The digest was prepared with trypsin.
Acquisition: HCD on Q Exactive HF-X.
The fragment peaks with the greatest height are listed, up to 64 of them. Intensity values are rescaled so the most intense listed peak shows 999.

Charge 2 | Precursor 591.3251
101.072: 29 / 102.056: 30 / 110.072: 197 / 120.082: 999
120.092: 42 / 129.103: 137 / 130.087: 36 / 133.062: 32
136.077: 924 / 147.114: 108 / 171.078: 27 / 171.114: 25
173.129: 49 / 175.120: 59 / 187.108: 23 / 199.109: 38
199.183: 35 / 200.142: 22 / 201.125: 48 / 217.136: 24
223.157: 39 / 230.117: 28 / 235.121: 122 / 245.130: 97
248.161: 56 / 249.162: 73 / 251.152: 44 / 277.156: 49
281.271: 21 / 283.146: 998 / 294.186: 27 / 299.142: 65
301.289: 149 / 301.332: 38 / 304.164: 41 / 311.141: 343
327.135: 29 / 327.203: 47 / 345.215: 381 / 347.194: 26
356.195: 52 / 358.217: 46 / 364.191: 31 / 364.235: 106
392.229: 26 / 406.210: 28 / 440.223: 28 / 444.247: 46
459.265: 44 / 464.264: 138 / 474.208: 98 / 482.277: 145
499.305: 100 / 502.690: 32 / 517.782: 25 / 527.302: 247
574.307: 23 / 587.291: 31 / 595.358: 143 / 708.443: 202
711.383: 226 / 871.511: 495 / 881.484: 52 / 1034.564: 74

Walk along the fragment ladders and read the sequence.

The precursor has m/z 591.3251 and charge 2+, which gives a neutral mass of 1180.636 Da.

y-ion ladder, read starting at the C-terminus, from H2O plus a proton (19.018):
y1 147.114: +128.096 = K
y2 248.161: +101.047 = T
y3 345.215: +97.054 = P
y4 482.277: +137.062 = H
y5 595.358: +113.081 = L/I
y6 708.443: +113.085 = L/I
y7 871.511: +163.068 = Y
y8 1034.564: +163.053 = Y
From the last y ion to the whole peptide (MH+): 147.08 = F

b-ion ladder, read starting at the N-terminus, from a single proton (1.007):
b2 311.141: +310.134 = a gap, perhaps F + Y
b3 474.208: +163.067 = Y
b4 587.291: +113.083 = L/I

We match the spectrum to FYYLIHPTK, calculated mass 1180.628 Da. Caveat: nothing in these steps tells L from I.

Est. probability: 0.99
Marked peaks:
ion	m/z
y1 +K	147.11
y2 +T	248.16
y3 +P	345.22
y4 +H	482.28
y5 +I	595.36
y6 +L	708.44
y7 +Y	871.51
y8 +Y	1034.56
y8^2+	517.78
b2 +FY	311.14
b3 +Y	474.21
b4 +L	587.29
y1-H2O	129.10
y1-NH3	130.09
y3-H2O	327.20
y4-H2O	464.26
a2	283.15
int(PT-CO)	171.11
int(PT)	199.11
int(IH-CO)	223.16
int(HP)	235.12
int(YL-CO)	249.16
int(IH)	251.15
int(YL)	277.16
int(YY-CO)	299.14
int(YY)	327.14
int(LIH)	364.24
int(YYL)	440.22
int(YLIH)	527.30
immonium H	110.07
immonium F	120.08
immonium Y	136.08